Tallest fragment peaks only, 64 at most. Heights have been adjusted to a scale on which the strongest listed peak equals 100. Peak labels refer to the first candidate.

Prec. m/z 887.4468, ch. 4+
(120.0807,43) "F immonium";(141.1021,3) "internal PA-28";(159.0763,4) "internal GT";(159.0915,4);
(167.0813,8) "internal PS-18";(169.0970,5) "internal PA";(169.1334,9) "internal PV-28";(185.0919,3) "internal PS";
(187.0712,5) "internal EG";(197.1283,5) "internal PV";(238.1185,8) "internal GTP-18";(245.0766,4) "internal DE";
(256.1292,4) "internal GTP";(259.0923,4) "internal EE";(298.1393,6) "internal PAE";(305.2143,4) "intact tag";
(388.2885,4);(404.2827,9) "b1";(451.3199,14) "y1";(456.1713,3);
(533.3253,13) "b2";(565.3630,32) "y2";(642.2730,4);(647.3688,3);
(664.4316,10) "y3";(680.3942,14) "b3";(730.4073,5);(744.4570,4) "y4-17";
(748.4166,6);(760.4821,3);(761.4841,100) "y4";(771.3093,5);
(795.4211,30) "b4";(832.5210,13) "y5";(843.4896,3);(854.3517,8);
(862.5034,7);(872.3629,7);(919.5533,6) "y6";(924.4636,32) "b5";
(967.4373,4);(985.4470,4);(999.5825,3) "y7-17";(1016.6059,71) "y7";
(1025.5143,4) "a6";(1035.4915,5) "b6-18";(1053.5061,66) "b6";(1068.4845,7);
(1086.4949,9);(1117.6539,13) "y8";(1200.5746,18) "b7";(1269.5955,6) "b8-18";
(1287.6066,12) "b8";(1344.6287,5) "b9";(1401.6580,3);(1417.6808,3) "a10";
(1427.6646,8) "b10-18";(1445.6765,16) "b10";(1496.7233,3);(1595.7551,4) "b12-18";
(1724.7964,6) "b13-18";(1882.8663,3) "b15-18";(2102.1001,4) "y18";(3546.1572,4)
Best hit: [TMTpro]-VEFDEEFSGTPAEGTGEETLTPSAPVNK[TMTpro], 99%
PTMs: a TMTpro tag on the N-terminus and a TMTpro tag on K28
Calculated mass: 3545.7546 Da
Intensity explained: 87%
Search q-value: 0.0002
Species: Rattus norvegicus
Stretches of unproven order: P11-L20

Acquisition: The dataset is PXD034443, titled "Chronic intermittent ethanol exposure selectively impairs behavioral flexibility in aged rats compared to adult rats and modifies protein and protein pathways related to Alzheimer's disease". Origin (species): Rattus norvegicus. Experimental condition: material: hippocampus; time: aged (70 weeks old at start); tmt mix: ethanol gavage and water gavage rats; fraction: 11. Proteins were digested with trypsin. Which instrument? Q Exactive HF.